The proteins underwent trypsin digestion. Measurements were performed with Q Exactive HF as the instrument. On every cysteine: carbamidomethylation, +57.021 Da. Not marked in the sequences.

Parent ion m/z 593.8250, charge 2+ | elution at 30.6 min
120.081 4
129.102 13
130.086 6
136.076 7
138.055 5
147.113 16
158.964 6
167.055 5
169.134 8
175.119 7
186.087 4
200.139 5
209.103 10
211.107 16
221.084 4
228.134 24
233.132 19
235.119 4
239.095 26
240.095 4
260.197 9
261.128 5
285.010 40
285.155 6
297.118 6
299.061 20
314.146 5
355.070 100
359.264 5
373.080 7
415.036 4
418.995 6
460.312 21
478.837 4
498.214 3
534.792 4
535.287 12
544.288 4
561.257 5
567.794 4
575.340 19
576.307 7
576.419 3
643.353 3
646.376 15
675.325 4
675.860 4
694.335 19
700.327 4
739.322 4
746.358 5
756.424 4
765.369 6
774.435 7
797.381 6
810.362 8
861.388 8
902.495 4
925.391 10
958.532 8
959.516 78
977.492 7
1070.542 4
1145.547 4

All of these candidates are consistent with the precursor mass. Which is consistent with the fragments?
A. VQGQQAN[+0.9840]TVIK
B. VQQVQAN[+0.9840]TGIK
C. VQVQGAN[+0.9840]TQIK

VQGQQAN[+0.9840]TVIK, choice A. Matches (b and y ions) = 12 for A, 5 for B and 5 for C.

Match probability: 0.99
Peak annotations:
129.10 y1-18
130.09 y1-17
147.11 y1
200.14 a2
211.11 b2-17
228.13 b2
260.20 y2
285.16 b3
314.15 int. QGQ
359.26 y3
460.31 y4
535.29 y10-18(2+)
544.29 y10(2+)
575.34 y5
646.38 y6
756.42 y7-18
774.44 y7
902.50 y8
959.52 y9
1070.54 y10-17